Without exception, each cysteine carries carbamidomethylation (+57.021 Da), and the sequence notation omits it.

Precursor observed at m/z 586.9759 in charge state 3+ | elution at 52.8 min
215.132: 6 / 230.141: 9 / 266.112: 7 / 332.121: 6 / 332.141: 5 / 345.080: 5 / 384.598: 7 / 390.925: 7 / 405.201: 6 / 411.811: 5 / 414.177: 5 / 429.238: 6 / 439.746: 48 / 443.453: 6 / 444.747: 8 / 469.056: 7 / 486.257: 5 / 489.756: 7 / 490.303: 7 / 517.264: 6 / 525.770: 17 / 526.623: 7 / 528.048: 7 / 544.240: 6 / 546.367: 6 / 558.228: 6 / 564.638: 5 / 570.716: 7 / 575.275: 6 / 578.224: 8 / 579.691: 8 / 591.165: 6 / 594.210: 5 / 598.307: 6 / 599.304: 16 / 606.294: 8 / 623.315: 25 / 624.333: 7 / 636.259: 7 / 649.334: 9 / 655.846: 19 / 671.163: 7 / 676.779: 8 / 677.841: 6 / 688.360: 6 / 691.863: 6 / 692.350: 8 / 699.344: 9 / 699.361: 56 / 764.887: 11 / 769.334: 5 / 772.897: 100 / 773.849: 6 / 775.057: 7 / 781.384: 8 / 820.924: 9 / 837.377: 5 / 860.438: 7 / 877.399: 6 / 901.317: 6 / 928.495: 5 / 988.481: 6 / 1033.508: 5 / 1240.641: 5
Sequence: TLFSLFGDVRPDVHR
Certainty: 0.99
Close rivals: none close
PTMs: none
Precursor error: -8.8 ppm
Matched intensity: 47%
Bond coverage: 7 of 14
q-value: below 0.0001
Measured neutral mass: 1757.906 Da
Stretches of unproven order: T1-L2, G7-D8, V9-R10, P11-R15
Marked peaks: 772.897 (y13²⁺), 699.361 (y12²⁺), 439.746 (y7²⁺), 623.315 (y5), 655.846 (y11²⁺), 525.770 (y9²⁺), 599.304 (y10²⁺), 820.924 (y14-NH3²⁺), 606.294 (y5-NH3), 517.264 (y9-NH3²⁺), 1033.508 (y9-NH3)

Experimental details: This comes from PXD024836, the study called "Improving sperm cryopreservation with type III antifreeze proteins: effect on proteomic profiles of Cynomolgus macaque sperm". Sample details: organism: Macaca fascicularis; material: sperm. Peptides were produced with trypsin as the protease. The peptides were measured on timsTOF Pro.